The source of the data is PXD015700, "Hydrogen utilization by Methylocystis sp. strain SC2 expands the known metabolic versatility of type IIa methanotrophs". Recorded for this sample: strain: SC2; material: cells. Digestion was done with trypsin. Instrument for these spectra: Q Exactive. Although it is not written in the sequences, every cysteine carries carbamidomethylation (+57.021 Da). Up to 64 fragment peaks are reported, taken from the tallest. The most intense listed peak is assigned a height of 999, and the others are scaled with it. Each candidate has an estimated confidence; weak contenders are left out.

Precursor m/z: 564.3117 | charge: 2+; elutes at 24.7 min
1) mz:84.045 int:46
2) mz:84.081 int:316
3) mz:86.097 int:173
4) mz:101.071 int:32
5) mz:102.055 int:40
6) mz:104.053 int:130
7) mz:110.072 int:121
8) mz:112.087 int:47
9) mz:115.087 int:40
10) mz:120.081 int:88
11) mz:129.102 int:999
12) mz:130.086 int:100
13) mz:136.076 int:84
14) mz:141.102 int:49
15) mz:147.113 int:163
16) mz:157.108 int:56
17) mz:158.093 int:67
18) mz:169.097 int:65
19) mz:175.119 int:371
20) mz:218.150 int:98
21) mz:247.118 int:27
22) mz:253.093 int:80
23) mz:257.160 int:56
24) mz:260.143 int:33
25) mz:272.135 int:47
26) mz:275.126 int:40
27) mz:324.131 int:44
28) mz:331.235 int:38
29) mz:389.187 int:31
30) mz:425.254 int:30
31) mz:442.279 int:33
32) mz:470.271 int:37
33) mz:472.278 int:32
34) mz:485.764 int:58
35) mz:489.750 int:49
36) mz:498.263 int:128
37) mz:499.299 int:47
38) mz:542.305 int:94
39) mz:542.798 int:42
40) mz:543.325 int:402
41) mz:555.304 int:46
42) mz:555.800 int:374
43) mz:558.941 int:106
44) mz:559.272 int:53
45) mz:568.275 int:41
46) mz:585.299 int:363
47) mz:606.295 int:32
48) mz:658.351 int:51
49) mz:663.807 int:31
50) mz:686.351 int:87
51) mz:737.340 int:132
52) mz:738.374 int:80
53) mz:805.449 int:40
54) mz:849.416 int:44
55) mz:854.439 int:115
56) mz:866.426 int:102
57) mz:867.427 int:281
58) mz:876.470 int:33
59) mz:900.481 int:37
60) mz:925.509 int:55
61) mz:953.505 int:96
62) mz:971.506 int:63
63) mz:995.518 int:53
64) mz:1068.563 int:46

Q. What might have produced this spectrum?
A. RALEDTPAVR [0.99]

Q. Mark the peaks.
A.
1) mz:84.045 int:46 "immonium E-H2O"
2) mz:84.081 int:316 "?"
3) mz:86.097 int:173 "immonium L/I"
4) mz:101.071 int:32 "?"
5) mz:102.055 int:40 "immonium E"
6) mz:104.053 int:130 "?"
7) mz:110.072 int:121 "?"
8) mz:112.087 int:47 "immonium R-NH3"
9) mz:115.087 int:40 "?"
10) mz:120.081 int:88 "?"
11) mz:129.102 int:999 "?"
12) mz:130.086 int:100 "?"
13) mz:136.076 int:84 "?"
14) mz:141.102 int:49 "?"
15) mz:147.113 int:163 "?"
16) mz:157.108 int:56 "y1-H2O"
17) mz:158.093 int:67 "y1-NH3"
18) mz:169.097 int:65 "?"
19) mz:175.119 int:371 "y1"
20) mz:218.150 int:98 "?"
21) mz:247.118 int:27 "?"
22) mz:253.093 int:80 "?"
23) mz:257.160 int:56 "y2-NH3"
24) mz:260.143 int:33 "?"
25) mz:272.135 int:47 "?"
26) mz:275.126 int:40 "?"
27) mz:324.131 int:44 "?"
28) mz:331.235 int:38 "?"
29) mz:389.187 int:31 "?"
30) mz:425.254 int:30 "y4-NH3"
31) mz:442.279 int:33 "y4"
32) mz:470.271 int:37 "b4"
33) mz:472.278 int:32 "?"
34) mz:485.764 int:58 "?"
35) mz:489.750 int:49 "?"
36) mz:498.263 int:128 "?"
37) mz:499.299 int:47 "?"
38) mz:542.305 int:94 "?"
39) mz:542.798 int:42 "?"
40) mz:543.325 int:402 "y5"
41) mz:555.304 int:46 "parent-H2O(2+)"
42) mz:555.800 int:374 "parent-NH3(2+)"
43) mz:558.941 int:106 "?"
44) mz:559.272 int:53 "?"
45) mz:568.275 int:41 "b5-NH3"
46) mz:585.299 int:363 "b5"
47) mz:606.295 int:32 "?"
48) mz:658.351 int:51 "y6"
49) mz:663.807 int:31 "?"
50) mz:686.351 int:87 "b6"
51) mz:737.340 int:132 "?"
52) mz:738.374 int:80 "?"
53) mz:805.449 int:40 "?"
54) mz:849.416 int:44 "?"
55) mz:854.439 int:115 "b8"
56) mz:866.426 int:102 "?"
57) mz:867.427 int:281 "?"
58) mz:876.470 int:33 "?"
59) mz:900.481 int:37 "y8"
60) mz:925.509 int:55 "a9"
61) mz:953.505 int:96 "b9"
62) mz:971.506 int:63 "y9"
63) mz:995.518 int:53 "?"
64) mz:1068.563 int:46 "?"

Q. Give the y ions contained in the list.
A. y1, y4, y5, y6, y8 and y9.

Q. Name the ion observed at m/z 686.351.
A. The ion observed at m/z 686.351 is b6. It represents the first 6 residues (RALEDT), charge 1+.

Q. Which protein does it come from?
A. Large ribosomal subunit protein uL30 (rpmD, A0A3G8M686, Methylocystis rosea), residues 39 to 48.

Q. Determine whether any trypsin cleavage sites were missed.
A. 1, located after R1.